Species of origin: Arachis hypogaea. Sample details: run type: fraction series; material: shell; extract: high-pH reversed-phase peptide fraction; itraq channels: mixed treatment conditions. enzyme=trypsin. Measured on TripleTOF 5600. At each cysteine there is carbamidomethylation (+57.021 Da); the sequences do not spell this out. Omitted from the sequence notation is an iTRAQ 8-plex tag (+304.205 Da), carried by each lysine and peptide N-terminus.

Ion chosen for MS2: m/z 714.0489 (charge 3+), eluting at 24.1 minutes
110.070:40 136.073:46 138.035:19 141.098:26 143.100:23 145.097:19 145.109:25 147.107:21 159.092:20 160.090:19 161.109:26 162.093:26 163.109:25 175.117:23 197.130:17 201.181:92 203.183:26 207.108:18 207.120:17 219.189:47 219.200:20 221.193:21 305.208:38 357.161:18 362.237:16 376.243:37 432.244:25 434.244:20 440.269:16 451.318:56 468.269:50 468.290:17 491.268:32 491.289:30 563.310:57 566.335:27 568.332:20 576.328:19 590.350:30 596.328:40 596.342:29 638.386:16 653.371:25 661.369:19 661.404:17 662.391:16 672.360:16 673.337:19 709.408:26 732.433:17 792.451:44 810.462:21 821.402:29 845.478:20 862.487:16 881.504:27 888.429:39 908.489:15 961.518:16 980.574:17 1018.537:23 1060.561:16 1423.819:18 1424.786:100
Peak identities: [(451.318, "y1"), (566.335, "y2"), (653.371, "y3"), (468.269, "b1"), (596.328, "b2"), (709.408, "b3"), (810.462, "b4"), (881.504, "b5"), (980.574, "b6"), (792.451, "b4-H2O"), (440.269, "a1"), (568.332, "a2"), (136.073, "imm(Y)"), (305.208, "intact tag")]
Call: YQITAVSFSDASDK (99%)
Elemental formula: C81[13C]14H150N22[15N]2O31; Error: -2.8 ppm; Explained intensity: 26%; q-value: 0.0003; From protein: Uncharacterized protein (Ahy_A06g029105, A0A445CSB3); Location: 183-196; Stretches of unproven order: S7-A11